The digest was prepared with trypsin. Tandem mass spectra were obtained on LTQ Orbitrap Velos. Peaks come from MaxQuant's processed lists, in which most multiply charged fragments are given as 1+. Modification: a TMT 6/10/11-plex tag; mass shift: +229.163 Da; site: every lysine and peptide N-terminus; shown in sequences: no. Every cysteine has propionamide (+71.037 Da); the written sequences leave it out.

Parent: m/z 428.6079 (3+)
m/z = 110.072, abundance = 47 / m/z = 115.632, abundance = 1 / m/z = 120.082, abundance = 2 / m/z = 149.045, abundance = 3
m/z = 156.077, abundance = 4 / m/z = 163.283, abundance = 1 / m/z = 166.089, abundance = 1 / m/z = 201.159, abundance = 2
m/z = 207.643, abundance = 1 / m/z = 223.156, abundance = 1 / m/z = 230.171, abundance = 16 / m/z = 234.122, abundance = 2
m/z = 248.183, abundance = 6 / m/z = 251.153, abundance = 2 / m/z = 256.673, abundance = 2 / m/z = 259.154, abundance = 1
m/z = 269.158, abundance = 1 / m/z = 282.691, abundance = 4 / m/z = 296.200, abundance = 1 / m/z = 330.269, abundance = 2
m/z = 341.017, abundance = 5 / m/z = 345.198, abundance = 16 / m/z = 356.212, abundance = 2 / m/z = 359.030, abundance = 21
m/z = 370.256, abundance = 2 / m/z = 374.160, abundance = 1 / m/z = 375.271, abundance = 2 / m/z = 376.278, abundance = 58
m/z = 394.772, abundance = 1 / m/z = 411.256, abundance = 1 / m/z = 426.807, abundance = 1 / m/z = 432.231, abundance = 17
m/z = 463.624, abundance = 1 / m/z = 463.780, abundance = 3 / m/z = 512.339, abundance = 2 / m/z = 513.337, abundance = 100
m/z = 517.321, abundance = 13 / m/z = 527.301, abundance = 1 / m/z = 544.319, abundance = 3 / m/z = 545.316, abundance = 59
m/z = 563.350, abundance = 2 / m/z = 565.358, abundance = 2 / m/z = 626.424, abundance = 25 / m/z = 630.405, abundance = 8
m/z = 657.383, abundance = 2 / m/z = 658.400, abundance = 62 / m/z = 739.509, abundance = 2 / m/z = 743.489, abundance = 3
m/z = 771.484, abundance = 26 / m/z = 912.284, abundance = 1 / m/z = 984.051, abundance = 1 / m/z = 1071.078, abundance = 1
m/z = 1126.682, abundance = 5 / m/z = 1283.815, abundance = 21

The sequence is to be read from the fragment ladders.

Precursor m/z = 428.6079, charge = 3+, neutral mass = 1282.802 Da.

Reading the y ions from the C-terminus, with water plus a proton (19.018) as the start:
y1 376.278: +357.260 = K(+229.16)
y2 513.337: +137.059 = H
y3 626.424: +113.087 = L/I
y4 739.509: +113.085 = L/I
Gap between the last y ion and the whole peptide (MH+): 544.30 = a mass that would fit E + W, after taking off the terminal +229.16

The b ladder begins at 1.007 (a proton) and is read from the N-terminus:
b1 345.198: +344.191 = tentatively D, after taking off the terminal +229.16
b2 432.231: +87.033 = S
b3 545.316: +113.085 = L/I
b4 658.400: +113.084 = L/I
b5 771.484: +113.084 = L/I
Going from the last b ion to the whole peptide (MH+ minus water): 494.31 = a mass that would fit H + K(+229.16)

These steps get as far as (344.191 Da)SLLLHK, leaving the gaps open. L = Leu or Ile.

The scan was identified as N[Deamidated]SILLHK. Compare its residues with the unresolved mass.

- [TMT6plex]-N[Deamidated]: calculated 344.190, observed 344.191
Whole peptide: calculated 1282.801 Da, measured 1282.802.

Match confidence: 0.99
Annotated peaks: 513.337 is y2, 658.400 is b4, 545.316 is b3, 376.278 is y1, 110.072 is imm(H), 771.484 is b5, 626.424 is y3, 1283.815 is precursor, 432.231 is b2, 230.171 is cleaved tag, 345.198 is b1, 517.321 is a3, 630.405 is a4, 743.489 is a5, 370.256 is y4²⁺, 251.153 is internal LH, 739.509 is y4, 223.156 is internal LH-CO, 527.301 is b3-H2O